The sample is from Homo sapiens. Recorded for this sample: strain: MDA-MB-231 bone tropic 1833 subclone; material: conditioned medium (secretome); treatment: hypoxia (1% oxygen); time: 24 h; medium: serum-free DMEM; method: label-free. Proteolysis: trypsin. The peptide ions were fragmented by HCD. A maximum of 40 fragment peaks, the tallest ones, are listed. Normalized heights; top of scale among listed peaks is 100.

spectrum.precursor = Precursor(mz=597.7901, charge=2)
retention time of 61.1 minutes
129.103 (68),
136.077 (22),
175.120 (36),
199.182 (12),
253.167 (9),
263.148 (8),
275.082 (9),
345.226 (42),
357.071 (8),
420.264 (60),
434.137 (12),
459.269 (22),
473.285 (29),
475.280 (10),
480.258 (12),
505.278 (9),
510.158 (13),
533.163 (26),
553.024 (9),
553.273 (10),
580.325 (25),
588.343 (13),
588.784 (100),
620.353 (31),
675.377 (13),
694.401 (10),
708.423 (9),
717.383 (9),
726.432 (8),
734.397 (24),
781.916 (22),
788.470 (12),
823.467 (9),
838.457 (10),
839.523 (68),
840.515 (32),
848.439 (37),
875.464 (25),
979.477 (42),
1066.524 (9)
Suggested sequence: QSMNNFQGLR, probability 0.99
Elemental formula: C49H79N17O16S
Calculated mass: 1193.5611 Da
Share of listed intensity explained: 36%
Measured neutral mass: 1193.566 Da
Order not shown by the fragments: Q1-S2, G8-L9
Matched peaks: 175.120 = y1; 345.226 = y3; 473.285 = y4; 588.784 = p-H2O++; 620.353 = y5; 734.397 = y6; 848.439 = y7; 979.477 = y8